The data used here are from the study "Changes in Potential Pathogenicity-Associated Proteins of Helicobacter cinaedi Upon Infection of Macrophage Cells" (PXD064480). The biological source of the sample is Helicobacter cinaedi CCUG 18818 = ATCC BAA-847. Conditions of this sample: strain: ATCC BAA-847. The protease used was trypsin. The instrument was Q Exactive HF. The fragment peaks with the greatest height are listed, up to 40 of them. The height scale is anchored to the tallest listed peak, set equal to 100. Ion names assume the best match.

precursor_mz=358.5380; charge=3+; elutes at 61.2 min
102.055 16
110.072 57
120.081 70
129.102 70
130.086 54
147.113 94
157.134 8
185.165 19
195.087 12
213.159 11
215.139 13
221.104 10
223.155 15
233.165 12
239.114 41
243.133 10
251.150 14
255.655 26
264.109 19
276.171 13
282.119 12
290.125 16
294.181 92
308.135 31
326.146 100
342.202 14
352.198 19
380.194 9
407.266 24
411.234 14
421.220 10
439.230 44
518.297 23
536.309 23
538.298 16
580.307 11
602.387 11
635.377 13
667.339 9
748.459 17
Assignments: y1 at 147.113 | y2 at 294.181 | y3 at 407.266 | y4 at 536.309 | y5 at 635.377 | y6 at 748.459 | b3 at 326.146 | b4 at 439.230 | b5 at 538.298 | b6 at 667.339 | y1-H2O at 129.102 | y1-NH3 at 130.086 | y2-H2O at 276.171 | y4-H2O at 518.297 | b3-H2O at 308.135 | b4-H2O at 421.220 | a4 at 411.234 | int. IV-CO at 185.165 | int. IV at 213.159 | int. EI-CO at 215.139 | int. TH-H2O at 221.104 | int. HI-CO at 223.155 | int. TH at 239.114 | int. EI at 243.133 | int. HI at 251.150 | int. IVE at 342.202 | int. THI at 352.198 | imm. E at 102.055 | imm. H at 110.072 | imm. F at 120.081
Candidates, best first:
1. STHIVEIFK | confident
Modified residues: none
Chemical formula: C50H80N12O14
Theoretical neutral mass: 1072.5917 Da
Precursor mass error: +0.4 ppm
Cleavages seen: 6 of 8
Taxon: Helicobacter cinaedi
Observed mass: 1072.592 Da
Order not shown by the fragments: S1-H3